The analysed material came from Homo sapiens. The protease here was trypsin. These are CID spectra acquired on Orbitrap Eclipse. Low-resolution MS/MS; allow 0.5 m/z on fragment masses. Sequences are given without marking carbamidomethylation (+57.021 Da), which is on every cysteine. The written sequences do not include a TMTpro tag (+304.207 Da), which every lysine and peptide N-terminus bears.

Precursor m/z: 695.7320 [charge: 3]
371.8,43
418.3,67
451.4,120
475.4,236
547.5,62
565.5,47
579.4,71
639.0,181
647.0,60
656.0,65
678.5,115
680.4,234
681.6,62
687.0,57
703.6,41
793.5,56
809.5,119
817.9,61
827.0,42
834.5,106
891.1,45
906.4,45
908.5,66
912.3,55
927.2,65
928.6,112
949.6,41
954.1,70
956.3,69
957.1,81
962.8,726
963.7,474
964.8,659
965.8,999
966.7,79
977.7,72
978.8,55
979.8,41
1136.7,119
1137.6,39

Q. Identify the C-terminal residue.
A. Lysine, K.

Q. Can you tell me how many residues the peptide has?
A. Its length is 12 residues.

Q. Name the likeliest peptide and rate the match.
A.
* LFDEVLDRDVQK: 99%

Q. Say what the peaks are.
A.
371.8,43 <unknown>
418.3,67 <b1>
451.4,120 <y1>
475.4,236 <y5++>
547.5,62 <b2-H2O>
565.5,47 <b2>
579.4,71 <y2>
639.0,181 <y8++>
647.0,60 <b8++>
656.0,65 <unknown>
678.5,115 <y3>
680.4,234 <b3>
681.6,62 <b3 M+1>
687.0,57 <unknown>
703.6,41 <y9++>
793.5,56 <y4>
809.5,119 <b4>
817.9,61 <b11++>
827.0,42 <unknown>
834.5,106 <y11++>
891.1,45 <unknown>
906.4,45 <unknown>
908.5,66 <b5>
912.3,55 <unknown>
927.2,65 <unknown>
928.6,112 <unknown>
949.6,41 <y5>
954.1,70 <unknown>
956.3,69 <unknown>
957.1,81 <unknown>
962.8,726 <unknown>
963.7,474 <unknown>
964.8,659 <unknown>
965.8,999 <unknown>
966.7,79 <unknown>
977.7,72 <unknown>
978.8,55 <unknown>
979.8,41 <unknown>
1136.7,119 <b7>
1137.6,39 <b7 M+1>

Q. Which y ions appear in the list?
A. y1, y2, y3, y4, y5, y8, y9 and y11.

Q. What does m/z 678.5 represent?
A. m/z 678.5: y3, the last 3 residues (VQK), charge 1+.

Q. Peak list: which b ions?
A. b1, b2, b3, b4, b5, b7, b8 and b11.